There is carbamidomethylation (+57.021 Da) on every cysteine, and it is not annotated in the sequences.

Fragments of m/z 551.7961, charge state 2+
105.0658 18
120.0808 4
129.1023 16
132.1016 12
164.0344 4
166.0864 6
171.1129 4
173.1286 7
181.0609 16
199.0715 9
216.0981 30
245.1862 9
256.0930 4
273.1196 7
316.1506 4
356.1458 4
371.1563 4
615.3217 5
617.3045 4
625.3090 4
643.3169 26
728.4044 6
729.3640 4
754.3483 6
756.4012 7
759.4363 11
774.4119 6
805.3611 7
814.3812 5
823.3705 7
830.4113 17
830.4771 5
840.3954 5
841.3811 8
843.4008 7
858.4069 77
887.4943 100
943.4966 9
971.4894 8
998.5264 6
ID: SQGAGRATEIL
Estimated confidence: high
Calculated mass: 1101.5778 Da
Cleavages seen: 6 of 10
Protein match: Splicing factor U2AF 65 kDa subunit (uaf-1, P90978)
Location: 390-400
Organism: Caenorhabditis elegans
Order taken from the database: S1-Q2, G5-T8
Peak annotations:
- y9+, 887.4943
- b9+, 858.4069
- b2+, 216.0981
- a9+, 830.4113
- y1+, 132.1016
- y7+, 759.4363
- b2-NH3+, 199.0715
- y2+, 245.1862
- a10+, 943.4966
- b10+, 971.4894
- b9-NH3+, 841.3811
- b3+, 273.1196
- y10-NH3+, 998.5264
- y8+, 830.4771
- b9-H2O+, 840.3954
- b8+, 729.3640
- b3-NH3+, 256.0930

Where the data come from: The material is from Caenorhabditis elegans. Conditions of this sample: strain: syp-4::ha(ie29); gfp::cosa-1(meIs8); genotype: HA-tagged SYP-4, GFP-tagged COSA-1; material: meiotic nuclei from germline; time: young adult (48 hours after L1); medium: peptone-enriched nematode growth medium with E. coli OP50; treatment: bait: anti-HA antibody (SYP-4::HA); extract: anti-HA immunoprecipitation, in-gel digestion. Digestion protease: chymotrypsin.